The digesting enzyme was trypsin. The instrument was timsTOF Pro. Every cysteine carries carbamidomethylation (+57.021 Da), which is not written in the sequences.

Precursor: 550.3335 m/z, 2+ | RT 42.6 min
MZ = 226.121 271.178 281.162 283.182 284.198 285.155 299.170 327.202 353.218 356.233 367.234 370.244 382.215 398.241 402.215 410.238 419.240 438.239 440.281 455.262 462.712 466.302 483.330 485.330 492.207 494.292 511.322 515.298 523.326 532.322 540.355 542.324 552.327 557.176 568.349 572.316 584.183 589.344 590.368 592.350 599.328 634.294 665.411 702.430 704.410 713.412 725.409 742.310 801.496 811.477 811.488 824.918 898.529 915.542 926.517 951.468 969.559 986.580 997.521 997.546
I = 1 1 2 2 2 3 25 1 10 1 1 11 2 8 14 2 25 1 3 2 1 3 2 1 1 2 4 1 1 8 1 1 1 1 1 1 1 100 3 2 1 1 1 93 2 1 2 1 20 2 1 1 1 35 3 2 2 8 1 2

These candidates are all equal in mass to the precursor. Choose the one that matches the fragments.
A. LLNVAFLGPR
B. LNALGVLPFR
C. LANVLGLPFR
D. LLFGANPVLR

Option C, LANVLGLPFR.

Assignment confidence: 99%
Peak identities:
m/z 419.240: y3
m/z 532.322: y4
m/z 589.344: y5
m/z 702.430: y6
m/z 801.496: y7
m/z 915.542: y8
m/z 986.580: y9
m/z 299.170: b3
m/z 398.241: b4
m/z 511.322: b5
m/z 568.349: b6
m/z 402.215: y3-NH3
m/z 515.298: y4-NH3
m/z 572.316: y5-NH3
m/z 969.559: y9-NH3
m/z 281.162: b3-H2O
m/z 494.292: b5-NH3
m/z 271.178: a3
m/z 370.244: a4
m/z 483.330: a5
m/z 284.198: LGL internal
m/z 285.155: ANV internal
m/z 327.202: NVL internal